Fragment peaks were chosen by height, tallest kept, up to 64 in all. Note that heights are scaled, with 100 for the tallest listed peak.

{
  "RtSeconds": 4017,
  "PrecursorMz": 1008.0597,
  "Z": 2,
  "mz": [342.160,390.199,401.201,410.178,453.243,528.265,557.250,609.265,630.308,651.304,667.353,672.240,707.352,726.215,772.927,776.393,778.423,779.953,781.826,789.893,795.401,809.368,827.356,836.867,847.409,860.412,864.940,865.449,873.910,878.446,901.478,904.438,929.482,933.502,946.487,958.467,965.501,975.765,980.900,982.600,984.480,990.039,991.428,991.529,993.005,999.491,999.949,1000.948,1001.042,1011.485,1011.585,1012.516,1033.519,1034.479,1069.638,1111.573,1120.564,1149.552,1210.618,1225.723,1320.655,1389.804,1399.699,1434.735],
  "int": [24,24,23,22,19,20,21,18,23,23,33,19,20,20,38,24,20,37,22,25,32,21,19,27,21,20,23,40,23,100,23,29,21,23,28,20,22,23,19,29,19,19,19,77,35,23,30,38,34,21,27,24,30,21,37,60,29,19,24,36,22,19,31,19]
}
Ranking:
- LEGEVVYGVSPVLAALSVGR, 90%
Chemical formula: C91H151N23O28 | Monoisotopic mass: 2014.1099 Da | Observed mass: 2014.105 Da | Residues the ladder does not order: L1-V5, V6-Y7, P11-R20
Fragment assignments: 1069.64 y11, 1225.72 y13, 1033.52 b10, 982.60 y10, 946.49 b9, 847.41 b8, 528.27 b5

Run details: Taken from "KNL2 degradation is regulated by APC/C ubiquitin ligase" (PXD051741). Origin (species): Arabidopsis thaliana. Sample conditions: extract: IgG bead affinity purification, in-gel tryptic digest. Digestion was done with trypsin. Analysis was carried out on maXis.